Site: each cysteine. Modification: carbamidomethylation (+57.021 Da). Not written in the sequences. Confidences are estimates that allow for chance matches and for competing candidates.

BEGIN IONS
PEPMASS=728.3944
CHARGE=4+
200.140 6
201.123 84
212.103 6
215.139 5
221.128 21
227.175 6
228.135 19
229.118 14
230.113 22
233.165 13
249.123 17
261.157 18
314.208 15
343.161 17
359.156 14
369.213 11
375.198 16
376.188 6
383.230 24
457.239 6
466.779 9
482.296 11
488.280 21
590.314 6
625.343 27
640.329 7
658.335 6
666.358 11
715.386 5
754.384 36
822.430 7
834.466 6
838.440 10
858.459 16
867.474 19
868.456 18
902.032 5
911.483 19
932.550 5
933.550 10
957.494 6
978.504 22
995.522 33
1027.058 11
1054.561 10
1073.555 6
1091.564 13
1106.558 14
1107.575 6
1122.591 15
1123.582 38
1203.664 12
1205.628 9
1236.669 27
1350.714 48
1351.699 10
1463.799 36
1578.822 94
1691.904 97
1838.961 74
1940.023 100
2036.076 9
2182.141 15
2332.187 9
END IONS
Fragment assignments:
y2: 261.157
y3: 375.198
y4: 488.280
y5: 625.343
y6: 754.384
y7: 867.474
y8: 995.522
y9: 1123.582
y10: 1236.669
y11: 1350.714
y12: 1463.799
y13: 1578.822
y14: 1691.904
y15: 1838.961
y16: 1940.023
y17^2: 1027.058
y18: 2182.141
b2: 201.123
b3: 314.208
b8: 858.459
y8-NH3: 978.504
y9-NH3: 1106.558
y15-NH3^2: 911.483
y17-NH3: 2036.076
b4-H2O: 383.230
b5-H2O: 482.296
internal LN-CO: 200.140
internal TQ-H2O: 212.103
internal LT: 215.139
internal TF-CO: 221.128
internal LI: 227.175
internal LN: 228.135
internal LD: 229.118
internal TQ: 230.113
internal TF: 249.123
internal DLN: 343.161
internal TQE: 359.156
internal FLD: 376.188
Candidates, best first:
- SLISVTQELTFLDLNIQQIEHLNNK (confidence 0.99)
Modified residues: none
Mass error: -0.5 ppm
Share of listed intensity explained: 82%
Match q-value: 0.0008
From protein: UTP--glucose-1-phosphate uridylyltransferase (NEMVEDRAFT_v1g178554, A7RIW3)
Observed mass: 2909.548 Da

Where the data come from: The sample was obtained from Nematostella vectensis. The protease used was trypsin. For these measurements the instrument was Q Exactive. Multiply charged fragments may be listed at their singly charged m/z, since the data were charge-deconvoluted.